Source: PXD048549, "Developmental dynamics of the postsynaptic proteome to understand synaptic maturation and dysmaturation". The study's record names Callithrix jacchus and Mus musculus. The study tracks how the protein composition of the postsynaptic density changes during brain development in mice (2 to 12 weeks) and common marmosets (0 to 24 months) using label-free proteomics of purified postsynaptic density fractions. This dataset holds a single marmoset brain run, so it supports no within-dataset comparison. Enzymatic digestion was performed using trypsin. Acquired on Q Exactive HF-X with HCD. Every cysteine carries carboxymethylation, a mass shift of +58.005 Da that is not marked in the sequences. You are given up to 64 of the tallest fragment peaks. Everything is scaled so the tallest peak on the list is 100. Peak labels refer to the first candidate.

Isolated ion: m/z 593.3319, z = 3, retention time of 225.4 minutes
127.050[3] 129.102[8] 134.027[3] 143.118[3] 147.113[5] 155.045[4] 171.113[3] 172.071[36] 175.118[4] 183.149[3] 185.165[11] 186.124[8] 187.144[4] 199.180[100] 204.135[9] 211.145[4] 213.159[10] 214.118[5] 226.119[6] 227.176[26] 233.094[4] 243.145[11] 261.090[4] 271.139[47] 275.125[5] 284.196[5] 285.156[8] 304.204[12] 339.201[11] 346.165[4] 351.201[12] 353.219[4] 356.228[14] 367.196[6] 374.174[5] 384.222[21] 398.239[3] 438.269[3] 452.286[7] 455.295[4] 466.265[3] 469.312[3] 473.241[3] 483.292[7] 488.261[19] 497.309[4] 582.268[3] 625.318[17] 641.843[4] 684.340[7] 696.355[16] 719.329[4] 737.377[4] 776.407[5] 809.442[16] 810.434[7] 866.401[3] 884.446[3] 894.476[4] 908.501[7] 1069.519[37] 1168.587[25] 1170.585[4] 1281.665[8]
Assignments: 147.113 y1, 204.135 y2, 351.201 y3, 488.261 y4, 625.318 y5, 696.355 y6, 809.442 y7, 908.501 y8, 1069.519 y9, 1168.587 y10, 1281.665 y11, 776.407 y14²⁺, 227.176 b2, 284.196 b3, 398.239 b4, 497.309 b5, 129.102 y1-H2O, 186.124 y2-H2O, 199.180 a2, 469.312 a5, 143.118 int(LG-CO), 171.113 int(LG), 172.071 int(GN), 185.165 int(VL-CO), 213.159 int(VL), 214.118 int(NV), 233.094 int(VC-CO), 261.090 int(VC), 271.139 int(GNV), 275.125 int(HH), 285.156 int(LGN), 374.174 int(LVC), 384.222 int(LGNV), 473.241 int(VLVC)
Candidates: {"LLGNVLVCVLAHHFGK": 0.99}
Modified residues: only the fixed ones
Monoisotopic mass: 1776.9709 Da
Matched intensity: 76%
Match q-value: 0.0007
Protein's organism: Callithrix jacchus
Precursor neutral mass: 1776.974 Da
Order not fixed by the main ion series: none